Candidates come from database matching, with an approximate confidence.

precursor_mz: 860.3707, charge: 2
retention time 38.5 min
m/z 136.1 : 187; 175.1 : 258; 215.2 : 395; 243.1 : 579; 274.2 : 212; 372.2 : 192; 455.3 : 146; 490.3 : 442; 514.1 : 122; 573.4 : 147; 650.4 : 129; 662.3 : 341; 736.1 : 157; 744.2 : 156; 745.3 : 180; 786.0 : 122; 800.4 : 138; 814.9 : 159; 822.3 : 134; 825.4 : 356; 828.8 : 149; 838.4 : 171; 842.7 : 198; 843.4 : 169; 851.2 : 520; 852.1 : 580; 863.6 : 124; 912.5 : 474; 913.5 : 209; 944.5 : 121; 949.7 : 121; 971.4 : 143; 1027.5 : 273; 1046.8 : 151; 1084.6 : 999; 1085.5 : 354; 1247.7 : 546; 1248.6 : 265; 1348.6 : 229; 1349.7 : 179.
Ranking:
1. LEETYGDSYGDSEVR, probability 99%
Mods: none
Protein match: Uncharacterized protein (TGRH88_067820, A0A7J6K1W3)
Protein positions: 846-860
Neutral mass: 1718.727 Da
Order not shown by the fragments: L1-E2, G10-D11, S12-E13
Peak labels: 136.1 -> imm. Y, 175.1 -> y1, 215.2 -> a2, 243.1 -> b2, 274.2 -> y2, 372.2 -> b3, 455.3 -> b4-H2O, 490.3 -> y4, 662.3 -> y6, 825.4 -> y7, 851.2 -> p-H2O^2, 912.5 -> y8, 913.5 -> y8+i, 1027.5 -> y9, 1084.6 -> y10, 1085.5 -> y10+i, 1247.7 -> y11, 1248.6 -> y11+i, 1348.6 -> y12, 1349.7 -> y12+i

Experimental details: In terms of species, the sample is from Toxoplasma gondii. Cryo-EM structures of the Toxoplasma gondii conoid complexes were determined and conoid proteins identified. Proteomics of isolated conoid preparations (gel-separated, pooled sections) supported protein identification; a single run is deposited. The proteins underwent trypsin digestion. Mass spectrometer: Orbitrap Eclipse. Fragment tolerance: 0.5 m/z.